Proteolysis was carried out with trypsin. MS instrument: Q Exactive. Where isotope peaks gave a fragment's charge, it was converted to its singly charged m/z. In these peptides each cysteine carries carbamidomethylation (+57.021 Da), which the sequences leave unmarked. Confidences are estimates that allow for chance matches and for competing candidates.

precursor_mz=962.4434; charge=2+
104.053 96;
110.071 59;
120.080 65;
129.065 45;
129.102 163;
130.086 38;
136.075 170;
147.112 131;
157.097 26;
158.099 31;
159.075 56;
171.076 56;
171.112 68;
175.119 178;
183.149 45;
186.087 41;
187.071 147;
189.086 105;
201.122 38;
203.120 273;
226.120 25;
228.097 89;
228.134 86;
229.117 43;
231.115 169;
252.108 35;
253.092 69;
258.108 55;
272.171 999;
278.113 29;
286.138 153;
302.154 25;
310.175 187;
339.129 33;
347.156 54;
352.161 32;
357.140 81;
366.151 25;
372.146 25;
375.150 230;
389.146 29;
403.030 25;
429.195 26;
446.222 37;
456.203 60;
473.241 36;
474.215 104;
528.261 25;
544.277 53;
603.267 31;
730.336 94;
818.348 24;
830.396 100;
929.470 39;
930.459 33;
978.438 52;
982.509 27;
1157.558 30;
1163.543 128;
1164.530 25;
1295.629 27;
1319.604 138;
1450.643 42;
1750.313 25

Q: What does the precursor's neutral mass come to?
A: With 1.00728 as the proton mass, (m/z − 1.00728) × 2 = 1922.872 Da.

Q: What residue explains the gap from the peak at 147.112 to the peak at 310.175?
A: Observed difference: 163.063. Matching residue: tyrosine (Y). Residue mass: 163.063.

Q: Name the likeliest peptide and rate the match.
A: STGEVMGVGQTFGEAYYK
Estimated confidence: 0.99

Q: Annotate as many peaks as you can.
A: 104.05 [imm(M)], 120.08 [imm(F)], 129.10 [y1-H2O], 130.09 [y1-NH3], 136.08 [imm(Y)], 147.11 [y1], 171.08 [b2-H2O], 189.09 [b2], 228.10 [b3-H2O], 258.11 [int. GEA], 286.14 [int. GEV], 310.18 [y2], 347.16 [a4], 357.14 [b4-H2O], 375.15 [b4], 446.22 [a5], 456.20 [b5-H2O], 473.24 [y3], 474.22 [b5], 544.28 [y4], 730.34 [y6], 978.44 [y8], 1163.54 [y10], 1319.60 [y12], 1450.64 [y13]

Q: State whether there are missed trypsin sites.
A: Zero.

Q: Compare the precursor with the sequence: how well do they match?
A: The theoretical m/z is 962.4433, which gives an error of +0.1 ppm.

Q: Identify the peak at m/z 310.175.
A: m/z 310.175 represents y2, namely the last 2 residues (YK), charge 1+.